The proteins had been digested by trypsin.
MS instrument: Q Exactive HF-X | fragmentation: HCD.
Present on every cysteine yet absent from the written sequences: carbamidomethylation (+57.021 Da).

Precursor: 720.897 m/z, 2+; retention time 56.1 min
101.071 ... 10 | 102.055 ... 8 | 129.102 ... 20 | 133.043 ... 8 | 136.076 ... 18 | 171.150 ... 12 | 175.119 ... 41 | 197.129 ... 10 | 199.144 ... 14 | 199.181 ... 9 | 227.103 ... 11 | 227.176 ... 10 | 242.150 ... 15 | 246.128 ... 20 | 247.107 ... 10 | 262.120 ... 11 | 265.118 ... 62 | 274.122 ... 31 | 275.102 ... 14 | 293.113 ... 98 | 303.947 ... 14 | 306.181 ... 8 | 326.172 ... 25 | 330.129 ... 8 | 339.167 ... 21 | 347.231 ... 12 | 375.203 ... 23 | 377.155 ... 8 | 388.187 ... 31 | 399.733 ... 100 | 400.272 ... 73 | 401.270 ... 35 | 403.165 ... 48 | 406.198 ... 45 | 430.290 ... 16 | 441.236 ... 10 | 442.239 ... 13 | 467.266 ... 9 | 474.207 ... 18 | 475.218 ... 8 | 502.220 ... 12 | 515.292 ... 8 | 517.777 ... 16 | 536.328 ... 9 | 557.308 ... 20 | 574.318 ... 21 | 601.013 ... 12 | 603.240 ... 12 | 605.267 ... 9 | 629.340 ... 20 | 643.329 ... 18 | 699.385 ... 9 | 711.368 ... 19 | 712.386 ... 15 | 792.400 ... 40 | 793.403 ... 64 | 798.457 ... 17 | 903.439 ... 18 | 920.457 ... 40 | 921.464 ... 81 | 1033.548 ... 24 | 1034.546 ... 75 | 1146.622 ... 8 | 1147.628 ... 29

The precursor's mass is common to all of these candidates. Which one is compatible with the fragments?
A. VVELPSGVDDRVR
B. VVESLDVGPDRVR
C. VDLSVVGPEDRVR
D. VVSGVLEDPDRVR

The answer is B. Matches (b and y ions) = 4 for A, 8 for B, 3 for C and 3 for D.

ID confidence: high
Fragment matches: 399.73 y7^2, 175.12 y1, 557.31 y10^2, 643.33 b6, 798.46 y7, 430.29 y3, 712.39 precursor-17^2, 199.14 b2, 171.15 a2, 699.39 y6, 102.06 immonium E
Another precursor seems to contribute: EYLLQYNDPKR/2 at m/z 719.87, with 293.11 b2, 406.20 b3, 515.29 y4, 629.34 y5, 792.40 y6, 920.46 y7, 1033.55 y8, 1146.62 y9